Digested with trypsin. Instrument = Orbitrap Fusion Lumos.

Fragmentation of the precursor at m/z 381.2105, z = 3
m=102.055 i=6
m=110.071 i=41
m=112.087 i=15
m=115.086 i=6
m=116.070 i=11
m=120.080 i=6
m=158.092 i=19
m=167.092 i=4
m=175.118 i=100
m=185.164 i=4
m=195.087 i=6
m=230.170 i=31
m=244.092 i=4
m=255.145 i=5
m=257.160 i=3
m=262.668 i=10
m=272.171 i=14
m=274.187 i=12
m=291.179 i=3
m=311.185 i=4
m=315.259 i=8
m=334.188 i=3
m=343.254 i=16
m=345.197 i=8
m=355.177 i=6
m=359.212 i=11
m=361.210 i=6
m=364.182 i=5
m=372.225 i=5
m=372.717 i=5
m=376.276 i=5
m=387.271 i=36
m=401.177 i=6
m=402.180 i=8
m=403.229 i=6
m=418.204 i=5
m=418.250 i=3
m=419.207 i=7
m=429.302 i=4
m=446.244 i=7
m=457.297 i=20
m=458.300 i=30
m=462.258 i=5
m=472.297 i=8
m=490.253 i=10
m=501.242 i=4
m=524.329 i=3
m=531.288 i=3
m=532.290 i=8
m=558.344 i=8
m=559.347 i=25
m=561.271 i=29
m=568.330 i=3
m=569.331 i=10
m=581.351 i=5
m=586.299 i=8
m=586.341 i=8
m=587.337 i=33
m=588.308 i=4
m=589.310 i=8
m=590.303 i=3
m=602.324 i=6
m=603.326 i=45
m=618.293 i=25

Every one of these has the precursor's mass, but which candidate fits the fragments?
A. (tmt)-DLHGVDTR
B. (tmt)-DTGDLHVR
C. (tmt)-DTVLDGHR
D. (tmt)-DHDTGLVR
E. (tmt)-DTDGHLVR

E; (tmt)-DTDGHLVR.

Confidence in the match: 0.99
Peak annotations:
- imm(H), 110.071
- imm(R-NH3), 112.087
- y1-NH3+, 158.092
- y1+, 175.118
- tag ion, 230.170
- y2-NH3+, 257.160
- y4++, 262.668
- y2+, 274.187
- y5++, 291.179
- b1+, 345.197
- y3+, 387.271
- a2+, 418.250
- b2+, 446.244
- y4+, 524.329
- b3+, 561.271
- y5+, 581.351
- b4+, 618.293